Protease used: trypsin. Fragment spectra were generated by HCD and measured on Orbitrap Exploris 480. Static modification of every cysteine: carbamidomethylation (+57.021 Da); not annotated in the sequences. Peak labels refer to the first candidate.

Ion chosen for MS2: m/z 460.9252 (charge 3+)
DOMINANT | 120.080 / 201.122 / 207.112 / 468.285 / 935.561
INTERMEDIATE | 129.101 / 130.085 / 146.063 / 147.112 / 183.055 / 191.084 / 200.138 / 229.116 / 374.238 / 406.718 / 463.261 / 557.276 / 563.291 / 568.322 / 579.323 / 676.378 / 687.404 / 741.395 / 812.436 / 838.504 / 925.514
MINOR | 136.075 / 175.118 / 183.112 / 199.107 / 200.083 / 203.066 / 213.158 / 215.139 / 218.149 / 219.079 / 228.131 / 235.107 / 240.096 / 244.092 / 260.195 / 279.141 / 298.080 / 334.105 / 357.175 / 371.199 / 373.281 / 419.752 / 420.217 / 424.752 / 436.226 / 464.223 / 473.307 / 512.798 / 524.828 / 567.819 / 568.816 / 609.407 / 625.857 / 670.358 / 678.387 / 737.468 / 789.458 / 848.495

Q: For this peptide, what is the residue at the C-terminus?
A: Arginine [R].

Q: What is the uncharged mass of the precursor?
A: 1379.754 Da, from (m/z − 1.00728) × 3.

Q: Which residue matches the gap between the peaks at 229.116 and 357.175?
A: Subtraction gives 128.059, which matches the residue mass of glutamine (Q) (128.059).

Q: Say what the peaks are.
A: y1+ +R = 175.118; y4+ +SAS = 420.217; y5+ +H = 557.276; y5++ = 279.141; y6+ +L = 670.358; y7+ +A = 741.395; y7++ = 371.199; y8+ +A = 812.436; y8++ = 406.718; y9+ +L = 925.514; y9++ = 463.261; y10++ +V = 512.798; b2+ +VE = 229.116; b3+ +Q = 357.175; y11-H2O++ = 567.819; a2+ = 201.122

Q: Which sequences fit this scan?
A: VEQVLAALHSASR - firm

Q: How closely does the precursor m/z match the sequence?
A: Computed m/z 460.9246, giving +1.2 ppm error.

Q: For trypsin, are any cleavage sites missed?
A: No missed cleavages.

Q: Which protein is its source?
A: FERM domain-containing protein (tln-1, G5EGK1), residues 1972 to 1984.